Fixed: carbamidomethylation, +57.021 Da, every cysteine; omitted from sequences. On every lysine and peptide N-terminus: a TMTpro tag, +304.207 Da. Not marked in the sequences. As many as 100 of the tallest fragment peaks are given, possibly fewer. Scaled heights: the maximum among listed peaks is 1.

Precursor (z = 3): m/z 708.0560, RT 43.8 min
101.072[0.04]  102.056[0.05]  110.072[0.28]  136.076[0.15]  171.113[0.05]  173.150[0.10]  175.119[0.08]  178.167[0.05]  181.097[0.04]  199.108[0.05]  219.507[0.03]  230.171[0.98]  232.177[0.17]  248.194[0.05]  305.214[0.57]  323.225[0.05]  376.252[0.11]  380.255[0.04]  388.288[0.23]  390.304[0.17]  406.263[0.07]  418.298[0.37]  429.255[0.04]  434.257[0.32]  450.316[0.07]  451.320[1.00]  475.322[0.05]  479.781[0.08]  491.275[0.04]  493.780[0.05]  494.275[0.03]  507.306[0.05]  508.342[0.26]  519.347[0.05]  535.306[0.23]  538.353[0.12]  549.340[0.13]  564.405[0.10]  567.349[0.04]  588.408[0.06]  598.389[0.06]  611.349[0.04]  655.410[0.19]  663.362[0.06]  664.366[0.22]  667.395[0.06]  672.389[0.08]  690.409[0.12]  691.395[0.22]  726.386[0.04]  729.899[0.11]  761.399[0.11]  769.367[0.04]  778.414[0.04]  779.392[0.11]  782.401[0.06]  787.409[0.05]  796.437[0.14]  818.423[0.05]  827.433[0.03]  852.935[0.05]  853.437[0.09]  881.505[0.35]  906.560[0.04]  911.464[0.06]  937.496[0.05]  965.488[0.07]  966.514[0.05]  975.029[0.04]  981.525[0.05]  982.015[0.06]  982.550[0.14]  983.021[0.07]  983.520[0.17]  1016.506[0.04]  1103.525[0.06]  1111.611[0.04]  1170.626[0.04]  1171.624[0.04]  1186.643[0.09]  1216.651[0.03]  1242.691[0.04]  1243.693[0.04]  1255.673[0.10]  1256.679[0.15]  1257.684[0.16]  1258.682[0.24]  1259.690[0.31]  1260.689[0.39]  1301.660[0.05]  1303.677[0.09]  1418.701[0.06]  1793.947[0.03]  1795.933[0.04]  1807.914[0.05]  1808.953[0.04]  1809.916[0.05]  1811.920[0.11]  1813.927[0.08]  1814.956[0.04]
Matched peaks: 102.056 [imm. E]; 305.214 [cleaved tag]; 390.304 [a(1)]; 418.298 [b(1)]; 451.320 [y(1)]; 538.353 [y(2)]; 549.340 [b(2)]; 663.362 [int. N[Deamidated]DK]; 664.366 [b(3)]; 667.395 [y(3)]; 672.389 [y(6)++]; 729.899 [y(7)++]; 779.392 [b(4)]; 787.409 [y(8)++]; 796.437 [y(4)]; 852.935 [y(9)++]; 853.437 [y(9)++ isotope]; 911.464 [y(5)]
Candidate sequences: {"IMN[Deamidated]DKDEESK": "99%"}
Calculated mass: 2121.1445 Da; Precursor error: +0.8 ppm; Share of listed intensity explained: 29%; Precursor neutral mass: 2121.146 Da

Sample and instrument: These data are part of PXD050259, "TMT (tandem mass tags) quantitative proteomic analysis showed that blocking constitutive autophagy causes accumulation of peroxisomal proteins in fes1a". In terms of species, the sample is from Arabidopsis thaliana. Experimental condition: material: seedlings; medium: MS solid medium. The enzyme used for digestion was trypsin. MS/MS on Q Exactive HF, fragmentation by HCD.